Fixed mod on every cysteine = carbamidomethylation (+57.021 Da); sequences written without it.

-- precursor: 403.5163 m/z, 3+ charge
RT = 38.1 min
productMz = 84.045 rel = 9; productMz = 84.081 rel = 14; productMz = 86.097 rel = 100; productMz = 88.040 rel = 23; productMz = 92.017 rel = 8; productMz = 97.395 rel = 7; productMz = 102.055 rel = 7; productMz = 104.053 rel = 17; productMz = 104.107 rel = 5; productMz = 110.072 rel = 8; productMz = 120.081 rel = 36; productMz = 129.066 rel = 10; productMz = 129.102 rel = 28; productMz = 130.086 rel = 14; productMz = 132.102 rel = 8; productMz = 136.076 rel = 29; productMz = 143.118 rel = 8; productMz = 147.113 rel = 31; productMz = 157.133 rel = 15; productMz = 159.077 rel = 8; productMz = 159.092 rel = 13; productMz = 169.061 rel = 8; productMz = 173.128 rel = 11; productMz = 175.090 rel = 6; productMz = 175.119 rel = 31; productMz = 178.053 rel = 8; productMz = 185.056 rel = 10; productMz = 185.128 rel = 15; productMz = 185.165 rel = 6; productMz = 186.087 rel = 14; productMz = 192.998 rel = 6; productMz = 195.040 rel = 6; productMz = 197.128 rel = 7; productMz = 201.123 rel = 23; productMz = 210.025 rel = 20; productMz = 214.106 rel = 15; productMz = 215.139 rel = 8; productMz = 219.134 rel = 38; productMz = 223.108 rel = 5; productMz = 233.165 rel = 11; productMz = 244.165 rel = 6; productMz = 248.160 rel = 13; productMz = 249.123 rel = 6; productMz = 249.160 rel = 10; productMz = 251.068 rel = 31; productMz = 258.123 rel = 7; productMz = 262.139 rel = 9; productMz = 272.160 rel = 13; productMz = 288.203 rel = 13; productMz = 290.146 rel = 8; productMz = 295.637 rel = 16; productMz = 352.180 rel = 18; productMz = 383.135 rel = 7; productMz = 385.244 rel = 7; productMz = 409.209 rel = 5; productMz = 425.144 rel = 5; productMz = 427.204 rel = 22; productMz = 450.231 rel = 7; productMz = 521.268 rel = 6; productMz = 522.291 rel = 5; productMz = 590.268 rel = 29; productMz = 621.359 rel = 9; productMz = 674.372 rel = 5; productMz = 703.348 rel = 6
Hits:
1. DNEFIYHDR [99%]
Formula: C53H73N15O18 | Calculated mass: 1207.5258 Da | Intensity explained: 39% | Bond coverage: 5 of 8 | Protein: BRO1 domain-containing protein (PLOB_00010424, A0ABN8QSV1) | Protein positions: 314-322 | Organism: Porites lobata | Neutral mass: 1207.527 Da
Ions assigned:
productMz = 84.045 rel = 9 id = Imm-E-H2O; productMz = 84.081 rel = 14 id = ?; productMz = 86.097 rel = 100 id = Imm-L/I; productMz = 88.040 rel = 23 id = a1; productMz = 92.017 rel = 8 id = ?; productMz = 97.395 rel = 7 id = ?; productMz = 102.055 rel = 7 id = Imm-E; productMz = 104.053 rel = 17 id = ?; productMz = 104.107 rel = 5 id = ?; productMz = 110.072 rel = 8 id = Imm-H; productMz = 120.081 rel = 36 id = Imm-F; productMz = 129.066 rel = 10 id = ?; productMz = 129.102 rel = 28 id = ?; productMz = 130.086 rel = 14 id = ?; productMz = 132.102 rel = 8 id = ?; productMz = 136.076 rel = 29 id = Imm-Y; productMz = 143.118 rel = 8 id = ?; productMz = 147.113 rel = 31 id = ?; productMz = 157.133 rel = 15 id = ?; productMz = 159.077 rel = 8 id = ?; productMz = 159.092 rel = 13 id = ?; productMz = 169.061 rel = 8 id = ?; productMz = 173.128 rel = 11 id = ?; productMz = 175.090 rel = 6 id = ?; productMz = 175.119 rel = 31 id = y1; productMz = 178.053 rel = 8 id = ?; productMz = 185.056 rel = 10 id = ?; productMz = 185.128 rel = 15 id = ?; productMz = 185.165 rel = 6 id = ?; productMz = 186.087 rel = 14 id = ?; productMz = 192.998 rel = 6 id = ?; productMz = 195.040 rel = 6 id = ?; productMz = 197.128 rel = 7 id = ?; productMz = 201.123 rel = 23 id = ?; productMz = 210.025 rel = 20 id = ?; productMz = 214.106 rel = 15 id = y3^2; productMz = 215.139 rel = 8 id = ?; productMz = 219.134 rel = 38 id = ?; productMz = 223.108 rel = 5 id = ?; productMz = 233.165 rel = 11 id = ?; productMz = 244.165 rel = 6 id = ?; productMz = 248.160 rel = 13 id = ?; productMz = 249.123 rel = 6 id = ?; productMz = 249.160 rel = 10 id = ?; productMz = 251.068 rel = 31 id = ?; productMz = 258.123 rel = 7 id = ?; productMz = 262.139 rel = 9 id = ?; productMz = 272.160 rel = 13 id = ?; productMz = 288.203 rel = 13 id = ?; productMz = 290.146 rel = 8 id = y2; productMz = 295.637 rel = 16 id = y4^2; productMz = 352.180 rel = 18 id = y5^2; productMz = 383.135 rel = 7 id = ?; productMz = 385.244 rel = 7 id = ?; productMz = 409.209 rel = 5 id = ?; productMz = 425.144 rel = 5 id = ?; productMz = 427.204 rel = 22 id = y3; productMz = 450.231 rel = 7 id = ?; productMz = 521.268 rel = 6 id = ?; productMz = 522.291 rel = 5 id = ?; productMz = 590.268 rel = 29 id = y4; productMz = 621.359 rel = 9 id = ?; productMz = 674.372 rel = 5 id = ?; productMz = 703.348 rel = 6 id = y5

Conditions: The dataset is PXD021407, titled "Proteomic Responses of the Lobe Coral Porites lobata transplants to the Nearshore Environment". The sample was obtained from Porites lobata. Sample details: material: coral fragment; extract: host S9 post-mitochondrial protein fraction, tryptic digest. The peptides result from digestion with trypsin. Fragmentation by HCD; spectra measured on Q Exactive.